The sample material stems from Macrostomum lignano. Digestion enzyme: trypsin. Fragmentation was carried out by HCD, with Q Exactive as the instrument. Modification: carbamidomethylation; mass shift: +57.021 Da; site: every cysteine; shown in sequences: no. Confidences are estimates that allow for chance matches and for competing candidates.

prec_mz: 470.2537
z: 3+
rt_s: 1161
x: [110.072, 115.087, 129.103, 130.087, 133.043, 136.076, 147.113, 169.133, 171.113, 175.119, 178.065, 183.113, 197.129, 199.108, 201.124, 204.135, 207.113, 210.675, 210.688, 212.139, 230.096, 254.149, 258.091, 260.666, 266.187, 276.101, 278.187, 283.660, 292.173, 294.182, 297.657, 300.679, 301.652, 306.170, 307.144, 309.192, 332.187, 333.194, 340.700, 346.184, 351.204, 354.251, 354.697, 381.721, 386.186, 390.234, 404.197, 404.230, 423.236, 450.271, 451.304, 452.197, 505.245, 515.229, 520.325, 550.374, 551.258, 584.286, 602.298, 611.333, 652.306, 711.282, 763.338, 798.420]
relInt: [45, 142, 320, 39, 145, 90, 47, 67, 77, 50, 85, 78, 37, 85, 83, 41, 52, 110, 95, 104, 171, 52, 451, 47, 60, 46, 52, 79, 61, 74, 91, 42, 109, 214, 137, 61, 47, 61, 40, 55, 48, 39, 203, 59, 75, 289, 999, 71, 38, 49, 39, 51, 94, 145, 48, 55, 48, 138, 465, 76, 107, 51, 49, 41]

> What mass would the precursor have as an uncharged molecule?
1407.739 Da, where the mass equals 3 times (m/z − 1.00728).

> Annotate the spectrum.
129.103,b2(2+)
130.087,y1-NH3
133.043,imm(C(cam))
147.113,y1
169.133,PV-CO internal
171.113,PT-CO internal
197.129,PV internal
199.108,PT internal
230.096,PC-CO internal
258.091,PC internal
294.182,PPV internal
297.657,b5-NH3(2+)
301.652,y5(2+)
306.170,b5(2+)
307.144,y2
346.184,b6-NH3(2+)
354.251,b3
354.697,b6(2+)
386.186,y3-H2O
404.197,y3
404.230,b7(2+)
452.197,PCPP internal
505.245,y4
584.286,y5-H2O
602.298,y5
611.333,b5
798.420,y7

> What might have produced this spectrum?
KKPCPPVPTPCK
Est. probability: 0.99